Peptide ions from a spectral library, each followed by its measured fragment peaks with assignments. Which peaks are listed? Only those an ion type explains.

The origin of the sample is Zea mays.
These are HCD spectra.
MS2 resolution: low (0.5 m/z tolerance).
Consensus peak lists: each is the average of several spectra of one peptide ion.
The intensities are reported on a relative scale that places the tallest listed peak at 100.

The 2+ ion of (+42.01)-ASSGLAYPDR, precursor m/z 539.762
879.3: 15% (y(8) iso1)
878.4: 29% (y(8))
792.4: 15% (y(7) iso1)
791.4: 40% (y(7))
734.4: 23% (y(6))
622.2: 29% (y(5) iso1)
621.2: 100% (y(5))
551.3: 16% (y(4) iso1)
550.2: 69% (y(4))
458.2: 16% (b(5))
387.1: 46% (y(3))
370.1: 26% (y(3)-NH3)
345.0: 41% (b(4))
327.0: 65% (b(4)-H2O)
270.0: 20% (b(3)-H2O)
201.1: 35% (b(2))
183.1: 17% (b(2)-H2O)
175.1: 57% (y(1))
173.1: 55% (a(2))
136.1: 44% (imm(Y))
Match confidence: high, 99%